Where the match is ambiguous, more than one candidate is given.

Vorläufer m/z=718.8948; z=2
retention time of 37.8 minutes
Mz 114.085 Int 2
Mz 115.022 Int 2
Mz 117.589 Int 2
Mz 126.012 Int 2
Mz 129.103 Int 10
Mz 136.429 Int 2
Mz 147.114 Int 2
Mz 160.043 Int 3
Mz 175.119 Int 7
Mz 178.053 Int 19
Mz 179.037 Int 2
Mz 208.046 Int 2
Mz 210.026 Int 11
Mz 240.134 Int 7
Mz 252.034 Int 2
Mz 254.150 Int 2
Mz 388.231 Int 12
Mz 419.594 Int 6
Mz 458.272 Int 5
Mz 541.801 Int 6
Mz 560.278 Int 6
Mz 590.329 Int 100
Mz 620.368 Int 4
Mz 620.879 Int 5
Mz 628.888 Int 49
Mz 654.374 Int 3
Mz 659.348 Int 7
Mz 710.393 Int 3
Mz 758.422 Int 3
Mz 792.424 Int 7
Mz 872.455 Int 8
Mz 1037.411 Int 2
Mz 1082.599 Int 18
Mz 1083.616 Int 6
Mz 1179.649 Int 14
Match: EKPPINVVGDVGGR (prob. 0.99)
Mods: none; Formula: C62H105N19O20; Calculated monoisotopic mass: 1435.7783 Da; Precursor error: -2.3 ppm; Bond coverage: 9 of 13; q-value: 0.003; Neutral mass: 1435.775 Da; Residues whose order the peaks leave open: P4-I5, G9-D10, V11-G13
Annotation:
Mz 114.085 Int 2 ?
Mz 115.022 Int 2 ?
Mz 117.589 Int 2 ?
Mz 126.012 Int 2 ?
Mz 129.103 Int 10 ?
Mz 136.429 Int 2 ?
Mz 147.114 Int 2 ?
Mz 160.043 Int 3 ?
Mz 175.119 Int 7 y1
Mz 178.053 Int 19 ?
Mz 179.037 Int 2 ?
Mz 208.046 Int 2 ?
Mz 210.026 Int 11 ?
Mz 240.134 Int 7 b2-H2O
Mz 252.034 Int 2 ?
Mz 254.150 Int 2 ?
Mz 388.231 Int 12 y4
Mz 419.594 Int 6 ?
Mz 458.272 Int 5 ?
Mz 541.801 Int 6 y11 2+
Mz 560.278 Int 6 y6
Mz 590.329 Int 100 y12 2+
Mz 620.368 Int 4 ?
Mz 620.879 Int 5 ?
Mz 628.888 Int 49 ?
Mz 654.374 Int 3 y13 2+
Mz 659.348 Int 7 y7
Mz 710.393 Int 3 ?
Mz 758.422 Int 3 y8
Mz 792.424 Int 7 ?
Mz 872.455 Int 8 y9
Mz 1037.411 Int 2 ?
Mz 1082.599 Int 18 y11
Mz 1083.616 Int 6 ?
Mz 1179.649 Int 14 y12

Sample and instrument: The protein sample was treated with trypsin for digestion. Data were collected with HCD fragmentation on Q Exactive.